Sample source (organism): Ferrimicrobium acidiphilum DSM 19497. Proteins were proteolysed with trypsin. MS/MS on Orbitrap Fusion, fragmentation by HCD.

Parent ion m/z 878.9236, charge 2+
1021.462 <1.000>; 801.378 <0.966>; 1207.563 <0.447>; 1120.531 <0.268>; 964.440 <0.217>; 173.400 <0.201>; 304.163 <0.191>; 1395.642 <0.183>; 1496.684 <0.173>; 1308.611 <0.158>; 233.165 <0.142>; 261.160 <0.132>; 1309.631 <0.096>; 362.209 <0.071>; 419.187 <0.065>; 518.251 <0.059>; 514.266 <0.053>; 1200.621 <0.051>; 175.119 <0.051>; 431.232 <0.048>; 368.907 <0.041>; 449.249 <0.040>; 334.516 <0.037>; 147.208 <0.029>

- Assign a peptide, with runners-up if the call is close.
  * FLTSTSVGYPGEVDER (confidence 0.99)

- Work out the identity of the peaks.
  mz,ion
175.119,y1
233.165,a2
261.160,b2
304.163,y2
362.209,b3
419.187,y3
431.232,b4-H2O
801.378,y7
964.440,y8
1021.462,y9
1120.531,y10
1207.563,y11
1308.611,y12
1395.642,y13
1496.684,y14

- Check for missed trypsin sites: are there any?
  No site was missed.

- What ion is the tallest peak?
  m/z 1021.462 is assigned as y9, that is, the last 9 residues (GYPGEVDER), charge 1+.